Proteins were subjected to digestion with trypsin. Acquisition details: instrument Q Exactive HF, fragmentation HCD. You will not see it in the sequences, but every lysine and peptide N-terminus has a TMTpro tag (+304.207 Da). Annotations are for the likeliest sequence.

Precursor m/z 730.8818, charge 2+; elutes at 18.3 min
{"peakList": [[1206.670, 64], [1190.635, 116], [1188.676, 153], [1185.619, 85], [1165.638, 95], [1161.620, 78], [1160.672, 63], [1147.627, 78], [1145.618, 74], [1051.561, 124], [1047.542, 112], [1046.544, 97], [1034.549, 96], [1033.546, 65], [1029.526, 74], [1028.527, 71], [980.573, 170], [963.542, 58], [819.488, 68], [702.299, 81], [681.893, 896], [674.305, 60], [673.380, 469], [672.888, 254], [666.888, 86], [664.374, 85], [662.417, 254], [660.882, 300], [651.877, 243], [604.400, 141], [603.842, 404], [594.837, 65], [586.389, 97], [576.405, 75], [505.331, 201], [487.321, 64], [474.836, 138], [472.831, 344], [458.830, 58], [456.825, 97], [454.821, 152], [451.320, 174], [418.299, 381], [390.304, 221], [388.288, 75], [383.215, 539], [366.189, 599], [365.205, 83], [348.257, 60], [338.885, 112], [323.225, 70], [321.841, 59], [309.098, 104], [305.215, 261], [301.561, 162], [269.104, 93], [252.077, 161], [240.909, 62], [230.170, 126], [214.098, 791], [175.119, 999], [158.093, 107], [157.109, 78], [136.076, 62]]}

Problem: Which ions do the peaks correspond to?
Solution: 175.119: y1, 418.299: b1, 505.331: b2, 604.400: b3, 819.488: b5, 963.542: b7, 157.109: y1-H2O, 158.093: y1-NH3, 487.321: b2-H2O, 586.389: b3-H2O, 1188.676: b9-H3PO4, 594.837: b9-H3PO4++, 390.304: a1, 576.405: a3, 681.893: precursor-H3PO4++, 305.215: intact tag

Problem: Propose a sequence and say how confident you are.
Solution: LSVQSSGS[Phospho]RR
Probability: 90%
Other possibilities: LSVQSS[Phospho]GSRR - 5%

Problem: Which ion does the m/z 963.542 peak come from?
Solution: Peak m/z 963.542 -> b7: the first 7 residues (LSVQSSG), charge 1+.

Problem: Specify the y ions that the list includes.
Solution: y1.

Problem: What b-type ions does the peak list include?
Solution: b1, b2, b3, b5 and b7.